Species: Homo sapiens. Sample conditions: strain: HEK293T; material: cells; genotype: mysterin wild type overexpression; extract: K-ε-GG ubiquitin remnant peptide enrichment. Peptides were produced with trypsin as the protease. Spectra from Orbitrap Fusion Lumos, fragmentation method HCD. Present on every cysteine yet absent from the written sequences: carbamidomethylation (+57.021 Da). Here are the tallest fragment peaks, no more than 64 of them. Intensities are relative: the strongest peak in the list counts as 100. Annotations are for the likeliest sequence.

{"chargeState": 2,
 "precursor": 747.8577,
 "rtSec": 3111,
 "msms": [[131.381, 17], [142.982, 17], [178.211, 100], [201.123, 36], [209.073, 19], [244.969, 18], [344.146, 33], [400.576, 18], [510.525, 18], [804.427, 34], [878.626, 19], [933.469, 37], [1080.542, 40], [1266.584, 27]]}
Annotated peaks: y6 = 804.43 | y7 +E = 933.47 | y8 +F = 1080.54 | y10 +DA = 1266.58 | b3 +DLD = 344.15 | a2 = 201.12
Peptide: DLDAFENETAK[+114.0429]K
Assignment confidence: moderate, 70%
Could also be: DLDAFENETAKK[+114.0429] - very low, 15%
From protein: Chromodomain-helicase-DNA-binding protein 1-like (CHD1L, Q86WJ1)
Neutral mass: 1493.701 Da